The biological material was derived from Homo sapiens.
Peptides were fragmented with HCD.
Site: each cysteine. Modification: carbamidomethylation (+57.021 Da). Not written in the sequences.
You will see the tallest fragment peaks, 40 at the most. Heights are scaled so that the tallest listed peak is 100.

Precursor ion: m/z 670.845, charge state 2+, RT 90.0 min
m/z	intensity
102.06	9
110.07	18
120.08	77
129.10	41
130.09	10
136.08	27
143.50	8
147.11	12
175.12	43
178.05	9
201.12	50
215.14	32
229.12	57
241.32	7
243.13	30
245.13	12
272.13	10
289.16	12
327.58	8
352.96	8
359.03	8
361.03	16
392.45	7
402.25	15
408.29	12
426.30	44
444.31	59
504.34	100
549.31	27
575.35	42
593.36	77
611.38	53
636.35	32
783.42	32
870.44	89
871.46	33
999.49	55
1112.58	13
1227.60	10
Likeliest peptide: LDIESFSFLNR
Assignment confidence: 99%
Other contenders: nothing close
PTMs: none
Backbone bonds with an ion: 10 of 10
Precursor neutral mass: 1339.675 Da
Order not fixed by the main ion series: none
Annotated peaks: 102.06 [imm(E)] | 120.08 [imm(F)] | 175.12 [y1] | 201.12 [a2] | 215.14 [internal IE-CO] | 229.12 [b2] | 243.13 [internal IE] | 272.13 [y2-NH3] | 289.16 [y2] | 402.25 [y3] | 549.31 [y4] | 636.35 [y5] | 783.42 [y6] | 870.44 [y7] | 999.49 [y8] | 1112.58 [y9] | 1227.60 [y10]